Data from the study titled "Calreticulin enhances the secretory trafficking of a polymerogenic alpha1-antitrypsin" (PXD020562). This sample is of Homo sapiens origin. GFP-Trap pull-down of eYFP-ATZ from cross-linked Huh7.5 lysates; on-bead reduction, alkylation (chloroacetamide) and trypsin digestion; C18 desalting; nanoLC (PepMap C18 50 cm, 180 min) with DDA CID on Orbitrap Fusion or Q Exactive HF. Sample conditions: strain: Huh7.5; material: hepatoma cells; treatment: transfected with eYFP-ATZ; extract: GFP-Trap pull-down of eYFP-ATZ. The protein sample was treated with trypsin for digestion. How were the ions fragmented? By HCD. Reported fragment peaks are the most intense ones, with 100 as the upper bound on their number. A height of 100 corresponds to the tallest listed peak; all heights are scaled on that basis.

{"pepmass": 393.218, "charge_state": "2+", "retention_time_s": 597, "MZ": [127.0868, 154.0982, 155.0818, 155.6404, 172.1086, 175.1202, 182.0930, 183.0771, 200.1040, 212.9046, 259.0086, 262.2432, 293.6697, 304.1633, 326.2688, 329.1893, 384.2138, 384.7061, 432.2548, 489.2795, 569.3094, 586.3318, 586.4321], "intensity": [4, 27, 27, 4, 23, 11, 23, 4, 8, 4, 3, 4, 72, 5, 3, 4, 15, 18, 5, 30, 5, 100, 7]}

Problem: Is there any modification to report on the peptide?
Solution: Negative.

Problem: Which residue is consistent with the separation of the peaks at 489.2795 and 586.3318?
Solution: The gap amounts to 97.0523; the matching residue is proline (P) at residue mass 97.0528.

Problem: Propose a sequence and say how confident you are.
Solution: AQPAKDR
Assignment confidence: 0.85
Close rivals: -

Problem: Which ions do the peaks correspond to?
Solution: a2 = 172.1086 | y1 = 175.1202 | b2-18 = 182.0930 | b2-17 = 183.0771 | b2 = 200.1040 | y5^2+ = 293.6697 | precursor-18^2+ = 384.2138 | precursor-17^2+ = 384.7061 | y4 = 489.2795 | y5-17 = 569.3094 | y5 = 586.3318

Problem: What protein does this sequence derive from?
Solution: Solute carrier organic anion transporter family member 6A1 (SLCO6A1, Q86UG4), residues 27 to 33.

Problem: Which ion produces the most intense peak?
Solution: At m/z 586.3318 the ion is y5, which denotes the last 5 residues (PAKDR), charge 1+.